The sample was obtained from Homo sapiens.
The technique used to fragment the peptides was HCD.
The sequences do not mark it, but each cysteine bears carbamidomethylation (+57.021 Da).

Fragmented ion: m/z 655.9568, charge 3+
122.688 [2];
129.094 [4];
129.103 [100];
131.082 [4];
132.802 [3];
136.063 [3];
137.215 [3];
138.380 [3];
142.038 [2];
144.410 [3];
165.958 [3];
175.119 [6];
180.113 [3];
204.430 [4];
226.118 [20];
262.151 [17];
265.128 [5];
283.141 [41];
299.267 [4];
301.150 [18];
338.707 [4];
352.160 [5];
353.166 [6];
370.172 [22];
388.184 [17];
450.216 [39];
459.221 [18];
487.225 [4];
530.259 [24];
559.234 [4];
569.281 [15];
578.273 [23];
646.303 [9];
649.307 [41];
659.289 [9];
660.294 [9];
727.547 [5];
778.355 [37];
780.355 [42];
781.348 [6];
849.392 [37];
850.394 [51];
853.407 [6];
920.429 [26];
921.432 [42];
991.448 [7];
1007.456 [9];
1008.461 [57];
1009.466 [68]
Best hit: GGEDKGDGDKSAAEAQGMSR
Est. probability: 90%
Chemical formula: C75H124N26O34S
Monoisotopic mass: 1964.8494 Da
Precursor mass error: -0.4 ppm
Backbone bonds with an ion: 9 of 19
Order not shown by the fragments: G1-K10, G17-M18
What each peak is: y1 +R at 175.119; y2 +S at 262.151; y4 +GM at 450.216; y5 +Q at 578.273; y6 +A at 649.307; y7 +E at 778.355; y8 +A at 849.392; y9 +A at 920.429; y10 +S at 1007.456; b12²⁺ at 559.234; b14²⁺ +AE at 659.289; int(DKG) at 301.150; int(GDKS) at 388.184